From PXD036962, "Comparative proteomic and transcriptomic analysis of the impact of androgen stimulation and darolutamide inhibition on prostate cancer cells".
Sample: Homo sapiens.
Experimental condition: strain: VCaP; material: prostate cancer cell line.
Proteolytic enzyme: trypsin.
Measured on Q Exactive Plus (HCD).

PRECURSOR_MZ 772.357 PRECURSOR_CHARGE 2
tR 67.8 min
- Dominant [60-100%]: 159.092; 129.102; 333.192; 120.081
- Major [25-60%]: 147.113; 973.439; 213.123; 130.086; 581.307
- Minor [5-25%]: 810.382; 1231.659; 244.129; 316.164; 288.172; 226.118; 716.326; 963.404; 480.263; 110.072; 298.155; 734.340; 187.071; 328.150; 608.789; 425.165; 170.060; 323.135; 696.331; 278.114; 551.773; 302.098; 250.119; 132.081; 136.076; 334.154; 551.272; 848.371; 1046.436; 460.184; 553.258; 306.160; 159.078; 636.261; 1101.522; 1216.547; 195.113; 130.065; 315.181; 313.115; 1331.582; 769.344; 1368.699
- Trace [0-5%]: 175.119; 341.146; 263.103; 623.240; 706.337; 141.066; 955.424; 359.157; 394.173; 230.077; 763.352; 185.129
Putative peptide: (fo)-IADDKYNDTFWK
Estimated confidence: 85%
Close rivals: nothing close
Molecular formula: C71H98N16O23 | Calculated monoisotopic mass: 1542.6991 Da | Bonds covered: 10 of 11 | From protein: Endoplasmin (HSP90B1, P14625) | Protein positions: 475-486 | Organism: Homo sapiens
What each peak is: 120.081 is imm(F); 129.102 is y1-H2O; 130.086 is y1-NH3; 136.076 is imm(Y); 147.113 is y1; 159.078 is internal-AD-CO; 159.092 is imm(W); 185.129 is a2; 187.071 is internal-AD; 195.113 is b2-H2O; 213.123 is b2; 230.077 is internal-ND; 244.129 is internal-DK; 250.119 is internal-YN-CO; 278.114 is internal-YN; 302.098 is internal-ADD; 306.160 is internal-FW-CO; 315.181 is y2-H2O; 316.164 is y2-NH3; 328.150 is b3; 333.192 is y2; 334.154 is internal-FW; 359.157 is b6-NH3++; 425.165 is b4-H2O; 480.263 is y3; 551.272 is y8++; 551.773 is y8++ M+1; 553.258 is b5-H2O; 581.307 is y4; 608.789 is y9++; 696.331 is y5; 706.337 is a6; 716.326 is b6-H2O; 734.340 is b6; 763.352 is precursor-H2O++; 810.382 is y6; 848.371 is b7; 955.424 is y7-H2O; 963.404 is b8; 973.439 is y7; 1046.436 is b9-H2O; 1101.522 is y8; 1216.547 is y9; 1331.582 is y10